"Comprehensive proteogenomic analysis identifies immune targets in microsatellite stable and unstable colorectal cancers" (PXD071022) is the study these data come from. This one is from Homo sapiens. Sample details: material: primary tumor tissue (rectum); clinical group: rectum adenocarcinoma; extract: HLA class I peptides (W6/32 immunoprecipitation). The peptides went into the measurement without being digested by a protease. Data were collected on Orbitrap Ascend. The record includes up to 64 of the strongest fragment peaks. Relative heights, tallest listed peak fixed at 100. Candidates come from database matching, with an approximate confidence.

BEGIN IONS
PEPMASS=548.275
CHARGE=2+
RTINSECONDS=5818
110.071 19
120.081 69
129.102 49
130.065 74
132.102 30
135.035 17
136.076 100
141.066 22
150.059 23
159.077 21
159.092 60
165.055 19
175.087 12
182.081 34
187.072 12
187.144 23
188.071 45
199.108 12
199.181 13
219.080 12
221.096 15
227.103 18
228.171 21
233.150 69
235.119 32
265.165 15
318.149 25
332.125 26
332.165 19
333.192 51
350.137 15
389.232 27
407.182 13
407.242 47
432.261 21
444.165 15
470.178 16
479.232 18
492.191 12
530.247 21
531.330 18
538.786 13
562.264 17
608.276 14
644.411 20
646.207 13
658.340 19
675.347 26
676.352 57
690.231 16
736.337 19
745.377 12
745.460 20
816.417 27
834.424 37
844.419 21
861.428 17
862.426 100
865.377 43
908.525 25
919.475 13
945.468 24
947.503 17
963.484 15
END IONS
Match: M[Oxidation]ALFEQEVL, 0.90
Elemental formula: C49H78N10O16S; Monoisotopic mass: 1094.5318 Da; Intensity explained: 13%; Cleavages seen: 7 of 8; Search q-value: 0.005; Order taken from the database: M1-A2
Explained peaks:
immonium F 120.081
b7 865.377
y1 132.102
b6 736.337
b3 332.165
b4 479.232
b5 608.276
b2 219.080
Apparently also in the isolation window: GEYTLVVKW, charge 2, m/z 547.80; its peaks: b2 187.072, y2 333.192, b3 350.137, y3 432.261, y4 531.330, y5 644.411, y6 745.460, y7 908.525